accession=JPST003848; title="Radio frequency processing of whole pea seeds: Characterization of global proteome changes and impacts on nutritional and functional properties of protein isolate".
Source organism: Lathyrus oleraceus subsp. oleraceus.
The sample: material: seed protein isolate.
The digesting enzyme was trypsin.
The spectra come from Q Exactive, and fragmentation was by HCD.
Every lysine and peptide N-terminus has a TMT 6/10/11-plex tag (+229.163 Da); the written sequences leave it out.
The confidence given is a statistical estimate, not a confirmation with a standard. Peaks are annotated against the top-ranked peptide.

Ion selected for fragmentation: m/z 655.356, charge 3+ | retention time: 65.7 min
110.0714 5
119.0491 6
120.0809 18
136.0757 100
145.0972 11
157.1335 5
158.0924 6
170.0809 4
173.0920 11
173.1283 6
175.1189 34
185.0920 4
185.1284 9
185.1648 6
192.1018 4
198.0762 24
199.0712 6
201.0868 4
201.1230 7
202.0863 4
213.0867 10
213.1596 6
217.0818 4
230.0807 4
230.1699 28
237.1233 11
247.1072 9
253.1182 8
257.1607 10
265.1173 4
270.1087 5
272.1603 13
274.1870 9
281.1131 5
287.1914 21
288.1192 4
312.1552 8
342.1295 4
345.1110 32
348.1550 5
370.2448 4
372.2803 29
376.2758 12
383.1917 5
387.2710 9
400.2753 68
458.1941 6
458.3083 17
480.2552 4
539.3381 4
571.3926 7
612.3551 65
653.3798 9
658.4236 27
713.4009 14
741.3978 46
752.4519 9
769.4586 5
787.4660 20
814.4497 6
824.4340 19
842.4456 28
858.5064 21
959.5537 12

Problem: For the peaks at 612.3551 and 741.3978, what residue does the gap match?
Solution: Delta = 129.0427; match: glutamate (E) (residue mass 129.0426).

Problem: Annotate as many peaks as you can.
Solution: y1 175.1189; y2 274.1870; y3 387.2710; y4 458.3083; y5 571.3926; y6 658.4236; y7 787.4660; y8 858.5064; y9 959.5537; b1 287.1914; b2 400.2753; b4 612.3551; b5 741.3978; b6 842.4456; y1-NH3 158.0924; y2-NH3 257.1607; y3-NH3 370.2448; y7-H2O 769.4586; b6-H2O 824.4340; a2 372.2803; a5 713.4009; a6 814.4497; int. TA-CO 145.0972; int. IA-CO 157.1335; int. TA 173.0920; int. SI-CO 173.1283; int. PD-CO 185.0920; int. IA 185.1284; int. LV-CO 185.1648; int. ES-H2O 199.0712; int. AE 201.0868; int. SI 201.1230; int. PD 213.0867; int. LV 213.1596; int. ES 217.0818; int. TY-CO 237.1233; int. TY-H2O 247.1072; int. TY 265.1173; int. AES-H2O 270.1087; int. SIA 272.1603; int. AES 288.1192; int. PDE 342.1295; imm(Y) 136.0757; tag ion 230.1699

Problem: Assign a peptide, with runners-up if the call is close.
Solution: GLPDETYTAESIALVR
Confidence: 99%

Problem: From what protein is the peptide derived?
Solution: Villin-2 (KIW84_032499, A0A9D4XV13, Pisum sativum), residues 510 to 525.

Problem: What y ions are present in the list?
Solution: y1, y2, y3, y4, y5, y6, y7, y8 and y9.

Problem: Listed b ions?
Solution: b1, b2, b4, b5 and b6.

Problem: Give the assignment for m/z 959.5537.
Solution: Ion y9 is the peak at m/z 959.5537: the last 9 residues (TAESIALVR), charge 1+.